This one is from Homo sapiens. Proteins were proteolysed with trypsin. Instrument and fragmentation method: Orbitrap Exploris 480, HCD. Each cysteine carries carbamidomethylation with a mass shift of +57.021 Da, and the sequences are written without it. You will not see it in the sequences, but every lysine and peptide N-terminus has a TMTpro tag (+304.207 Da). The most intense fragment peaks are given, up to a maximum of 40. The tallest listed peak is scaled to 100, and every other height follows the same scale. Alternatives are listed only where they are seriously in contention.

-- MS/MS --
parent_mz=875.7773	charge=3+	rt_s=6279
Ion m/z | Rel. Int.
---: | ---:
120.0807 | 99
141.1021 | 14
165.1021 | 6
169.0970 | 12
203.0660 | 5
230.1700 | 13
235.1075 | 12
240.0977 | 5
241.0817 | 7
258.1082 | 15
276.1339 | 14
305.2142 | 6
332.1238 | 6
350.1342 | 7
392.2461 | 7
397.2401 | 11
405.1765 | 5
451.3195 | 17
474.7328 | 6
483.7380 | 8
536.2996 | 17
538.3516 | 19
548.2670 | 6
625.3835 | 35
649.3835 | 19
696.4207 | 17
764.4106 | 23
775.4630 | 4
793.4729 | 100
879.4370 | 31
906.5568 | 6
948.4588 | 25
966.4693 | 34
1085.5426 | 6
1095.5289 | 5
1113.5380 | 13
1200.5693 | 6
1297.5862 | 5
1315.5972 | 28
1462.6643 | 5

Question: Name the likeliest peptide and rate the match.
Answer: SGSLDDSFSDFQELPASSK
Confidence in the match: very high
Close rivals: -

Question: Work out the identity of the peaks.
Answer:
793.4729 → y5
120.0807 → immonium F
625.3835 → y3
966.4693 → b7
879.4370 → b6
1315.5972 → b10
948.4588 → b7-H2O
764.4106 → b5
538.3516 → y2
649.3835 → b4
451.3195 → y1
696.4207 → y4
536.2996 → b3
258.1082 → int(QE)
141.1021 → int(PA-CO)
276.1339 → int(FQ)
1113.5380 → b8
169.0970 → int(PA)
235.1075 → int(SF)
397.2401 → y5++
392.2461 → b1
350.1342 → int(DSF)
305.2142 → cleaved tag
906.5568 → y6
1085.5426 → a8
1200.5693 → b9
332.1238 → int(DSF-H2O)
1462.6643 → b11
240.0977 → int(QE-H2O)
405.1765 → int(FQE)
1095.5289 → b8-H2O
203.0660 → int(DS)
1297.5862 → b10-H2O
775.4630 → y5-H2O

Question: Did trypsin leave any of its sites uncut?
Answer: The peptide contains none.

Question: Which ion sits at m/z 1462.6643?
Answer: The m/z 1462.6643 peak is b11, meaning the first 11 residues (SGSLDDSFSDF), charge 1+.